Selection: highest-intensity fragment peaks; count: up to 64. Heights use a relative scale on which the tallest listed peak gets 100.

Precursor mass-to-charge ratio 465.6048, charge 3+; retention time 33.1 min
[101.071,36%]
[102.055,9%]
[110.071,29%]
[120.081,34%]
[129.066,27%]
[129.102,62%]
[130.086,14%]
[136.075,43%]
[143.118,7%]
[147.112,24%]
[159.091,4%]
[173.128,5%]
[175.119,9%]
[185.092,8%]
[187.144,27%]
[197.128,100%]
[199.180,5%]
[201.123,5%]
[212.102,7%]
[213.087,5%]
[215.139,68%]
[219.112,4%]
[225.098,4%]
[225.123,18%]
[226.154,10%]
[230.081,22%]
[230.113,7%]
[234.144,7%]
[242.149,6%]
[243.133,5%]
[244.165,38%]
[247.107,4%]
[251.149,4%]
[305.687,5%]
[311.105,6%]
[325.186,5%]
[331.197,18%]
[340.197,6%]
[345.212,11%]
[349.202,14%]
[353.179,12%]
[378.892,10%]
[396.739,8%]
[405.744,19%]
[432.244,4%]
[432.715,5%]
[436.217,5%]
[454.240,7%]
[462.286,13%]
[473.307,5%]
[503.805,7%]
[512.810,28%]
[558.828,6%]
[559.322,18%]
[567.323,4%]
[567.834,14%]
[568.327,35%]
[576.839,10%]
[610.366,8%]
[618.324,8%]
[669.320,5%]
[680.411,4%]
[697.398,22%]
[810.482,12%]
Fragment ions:
147.112  y1 +K
244.165  y2 +P
345.212  y3 +T
473.307  y4 +K
610.366  y5 +H
305.687  y5++
697.398  y6 +S
349.202  y6++
810.482  y7 +L
405.744  y7++
462.286  y8++ +L
512.810  y9++ +T
576.839  y10++ +Q
243.133  b2 +EI
129.102  y1-H2O
130.086  y1-NH3
226.154  y2-H2O
340.197  y6-H2O++
396.739  y7-H2O++
503.805  y9-H2O++
567.834  y10-H2O++
568.327  y10-NH3++
225.123  b2-H2O
353.179  b3-H2O
102.055  a1
215.139  a2
173.128  internal LS-CO
201.123  internal LS
212.102  internal QT-H2O
225.098  internal SH
230.113  internal QT
242.149  internal IQ
454.240  internal SHKT
101.071  immonium Q
110.071  immonium H
Rank 1: EIQTLLSHKTPK [99%]
PTMs: none
Molecular formula: C62H107N17O19
Calculated mass: 1393.7929 Da
Observed mass: 1393.793 Da
Order not fixed by the main ion series: E1-I2

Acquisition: organism=Homo sapiens. The sample: method: strong cation exchange fractionation; extract: strong cation exchange peptide fraction; fraction: SCX fraction X. The peptides come from proteins digested with trypsin. Fragmentation method: HCD.